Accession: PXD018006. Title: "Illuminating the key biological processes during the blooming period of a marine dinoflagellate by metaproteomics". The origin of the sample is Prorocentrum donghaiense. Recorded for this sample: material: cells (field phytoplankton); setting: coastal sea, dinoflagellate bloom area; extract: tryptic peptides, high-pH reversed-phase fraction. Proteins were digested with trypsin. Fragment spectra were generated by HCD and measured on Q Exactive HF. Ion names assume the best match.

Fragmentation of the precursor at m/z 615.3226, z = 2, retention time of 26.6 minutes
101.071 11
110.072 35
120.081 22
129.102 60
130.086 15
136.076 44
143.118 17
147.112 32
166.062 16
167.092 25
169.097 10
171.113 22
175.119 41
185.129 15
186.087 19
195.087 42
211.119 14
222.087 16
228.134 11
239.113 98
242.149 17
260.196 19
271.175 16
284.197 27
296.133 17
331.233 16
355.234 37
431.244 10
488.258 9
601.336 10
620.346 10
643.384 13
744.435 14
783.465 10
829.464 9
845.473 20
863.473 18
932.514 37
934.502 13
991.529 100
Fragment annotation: y10 991.53 | b2 239.11 | y1 175.12 | immonium H 110.07 | immonium F 120.08 | internal-GAG 186.09 | y8 863.47 | b3 296.13 | a2 211.12 | y9 934.50 | immonium Q 101.07 | y5 620.35
Proposed sequence: THGAGSVLQFGR
Certainty: fairly confident
PTMs: none | Molecular formula: C53H84N18O16 | Intensity explained: 40% | Backbone bonds with an ion: 5 of 11 | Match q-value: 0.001 | Measured neutral mass: 1228.631 Da